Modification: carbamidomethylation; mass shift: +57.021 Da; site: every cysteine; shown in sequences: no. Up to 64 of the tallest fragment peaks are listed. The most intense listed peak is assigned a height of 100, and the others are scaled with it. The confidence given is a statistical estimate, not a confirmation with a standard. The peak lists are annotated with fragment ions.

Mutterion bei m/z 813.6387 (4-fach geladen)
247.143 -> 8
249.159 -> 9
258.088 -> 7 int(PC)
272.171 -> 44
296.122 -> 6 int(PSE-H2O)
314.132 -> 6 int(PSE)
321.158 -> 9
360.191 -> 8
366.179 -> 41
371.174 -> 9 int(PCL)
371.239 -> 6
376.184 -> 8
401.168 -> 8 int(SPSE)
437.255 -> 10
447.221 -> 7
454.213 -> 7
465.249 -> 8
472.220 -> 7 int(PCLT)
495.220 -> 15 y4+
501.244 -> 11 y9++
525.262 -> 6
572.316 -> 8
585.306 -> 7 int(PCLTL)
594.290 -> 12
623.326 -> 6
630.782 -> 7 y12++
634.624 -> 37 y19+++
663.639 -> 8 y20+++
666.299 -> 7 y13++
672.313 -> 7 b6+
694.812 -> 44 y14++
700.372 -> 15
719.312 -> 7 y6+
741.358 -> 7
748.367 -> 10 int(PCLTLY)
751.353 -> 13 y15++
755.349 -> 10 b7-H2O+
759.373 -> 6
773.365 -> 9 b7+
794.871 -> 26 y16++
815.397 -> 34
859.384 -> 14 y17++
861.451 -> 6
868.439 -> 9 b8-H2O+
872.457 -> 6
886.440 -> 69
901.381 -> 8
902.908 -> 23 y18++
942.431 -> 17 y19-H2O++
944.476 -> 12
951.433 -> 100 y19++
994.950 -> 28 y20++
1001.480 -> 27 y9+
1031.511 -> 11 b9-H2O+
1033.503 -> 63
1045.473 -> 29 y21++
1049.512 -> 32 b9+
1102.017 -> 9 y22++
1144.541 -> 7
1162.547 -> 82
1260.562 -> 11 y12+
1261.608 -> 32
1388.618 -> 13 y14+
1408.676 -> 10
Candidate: IGMPCLTLYLTSPSESLGAGSDGPKSHSCTK [firm]
Modifications: only the fixed ones
Molecular formula: C137H223N37O48S3
Monoisotopic mass: 3250.5308 Da
Intensity explained: 51%
Bonds covered: 16 of 30
Protein match: LINE-1 type transposase domain-containing protein 1 (L1td1, Q587J6)
Residues: 463-493
Protein's organism: Mus musculus

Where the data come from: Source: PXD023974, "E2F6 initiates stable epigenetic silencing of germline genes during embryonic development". The sample originates from Mus musculus. The sample: strain: E14TG2a embryonic stem cells; material: nuclear extract; genotype: 3xHA-E2F6 expressing; treatment: anti-HA immunoprecipitation. Instrument for these spectra: Q Exactive Plus.